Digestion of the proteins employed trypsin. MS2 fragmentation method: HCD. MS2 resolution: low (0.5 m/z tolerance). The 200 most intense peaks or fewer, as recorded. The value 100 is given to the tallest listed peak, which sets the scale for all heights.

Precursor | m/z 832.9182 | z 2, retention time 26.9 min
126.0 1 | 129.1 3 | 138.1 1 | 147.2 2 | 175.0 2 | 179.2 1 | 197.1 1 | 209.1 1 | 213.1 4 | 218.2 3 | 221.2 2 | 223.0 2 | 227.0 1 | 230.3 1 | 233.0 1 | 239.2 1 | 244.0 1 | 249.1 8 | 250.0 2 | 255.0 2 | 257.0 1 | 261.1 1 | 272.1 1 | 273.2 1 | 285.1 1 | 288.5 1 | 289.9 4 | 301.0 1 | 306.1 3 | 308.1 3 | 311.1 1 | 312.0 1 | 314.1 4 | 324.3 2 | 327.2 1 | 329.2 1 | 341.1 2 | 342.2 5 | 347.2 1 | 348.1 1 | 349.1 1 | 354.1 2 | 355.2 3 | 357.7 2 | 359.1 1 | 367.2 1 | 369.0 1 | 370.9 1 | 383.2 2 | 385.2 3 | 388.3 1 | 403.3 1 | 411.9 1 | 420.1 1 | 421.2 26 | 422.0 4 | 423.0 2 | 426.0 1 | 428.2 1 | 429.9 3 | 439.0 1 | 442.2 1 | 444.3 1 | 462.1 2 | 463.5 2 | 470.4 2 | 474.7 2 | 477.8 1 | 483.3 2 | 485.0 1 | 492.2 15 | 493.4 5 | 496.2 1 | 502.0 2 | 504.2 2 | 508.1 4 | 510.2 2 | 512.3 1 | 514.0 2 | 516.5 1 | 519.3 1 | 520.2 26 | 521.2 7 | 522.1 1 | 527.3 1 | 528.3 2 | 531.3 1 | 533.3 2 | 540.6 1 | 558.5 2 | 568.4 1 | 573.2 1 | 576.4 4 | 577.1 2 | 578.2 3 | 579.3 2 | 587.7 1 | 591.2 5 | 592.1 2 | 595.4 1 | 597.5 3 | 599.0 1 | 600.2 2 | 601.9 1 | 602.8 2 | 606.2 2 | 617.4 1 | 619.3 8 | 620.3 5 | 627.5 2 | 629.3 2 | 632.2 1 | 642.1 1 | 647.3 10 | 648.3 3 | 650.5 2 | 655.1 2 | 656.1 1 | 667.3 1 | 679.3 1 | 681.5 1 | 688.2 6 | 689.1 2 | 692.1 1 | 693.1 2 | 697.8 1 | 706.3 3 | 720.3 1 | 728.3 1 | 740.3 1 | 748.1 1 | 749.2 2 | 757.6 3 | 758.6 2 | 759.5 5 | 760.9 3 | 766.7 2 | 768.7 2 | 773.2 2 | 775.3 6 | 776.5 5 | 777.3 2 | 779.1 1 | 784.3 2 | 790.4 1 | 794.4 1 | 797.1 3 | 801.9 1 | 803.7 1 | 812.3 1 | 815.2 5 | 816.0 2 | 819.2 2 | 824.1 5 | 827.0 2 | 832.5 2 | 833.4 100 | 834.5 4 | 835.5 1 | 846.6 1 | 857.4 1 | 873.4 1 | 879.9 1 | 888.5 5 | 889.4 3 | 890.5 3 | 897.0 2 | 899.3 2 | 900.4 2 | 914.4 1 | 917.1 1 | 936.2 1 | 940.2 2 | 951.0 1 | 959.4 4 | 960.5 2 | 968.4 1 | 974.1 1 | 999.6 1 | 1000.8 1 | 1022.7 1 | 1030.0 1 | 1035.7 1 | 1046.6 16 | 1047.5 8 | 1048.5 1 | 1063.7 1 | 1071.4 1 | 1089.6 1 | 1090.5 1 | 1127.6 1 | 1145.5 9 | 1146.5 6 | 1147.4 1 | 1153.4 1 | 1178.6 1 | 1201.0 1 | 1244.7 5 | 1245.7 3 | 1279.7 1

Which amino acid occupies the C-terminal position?
Residue: lysine (K).

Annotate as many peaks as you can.
147.2 y_1 +K | 218.2 y_2 +A | 347.2 y_3 +E | 519.3 y_5 +GD | 647.3 y_7 +AG | 775.3 y_8 +K | 888.5 y_9 +I | 959.4 y_10 +A | 1046.6 y_11 +S | 1145.5 y_12 +V | 1244.7 y_13 +V | 249.1 b_2 +(pyro)-QH | 306.1 b_3 +G | 421.2 b_4 +D | 520.2 b_5 +V | 619.3 b_6 +V | 706.3 b_7 +S | 1089.6 b_11 | 129.1 y_1-H2O | 329.2 y_3-H2O | 629.3 y_7-H2O | 1127.6 y_12-H2O | 873.4 b_9-NH3 | 221.2 a_2 | 492.2 a_5 | 824.1 precursor-H2O 2+ | 521.2 b_5 M+1 | 648.3 y_7 M+1 | 889.4 y_9 M+1 | 960.5 y_10 M+1 | 1047.5 y_11 M+1 | 1245.7 y_13 M+1

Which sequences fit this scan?
  (pyro)-QHGDVVSAIKAGGDEAK (prob. 99%)

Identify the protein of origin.
Na(+)/H(+) exchange regulatory cofactor NHE-RF1 (A0A480M1R3), residues 288 to 304; the same sequence is also encoded elsewhere (other genes: 11).

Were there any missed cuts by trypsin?
Cleavage was missed after K10, for a total of 1.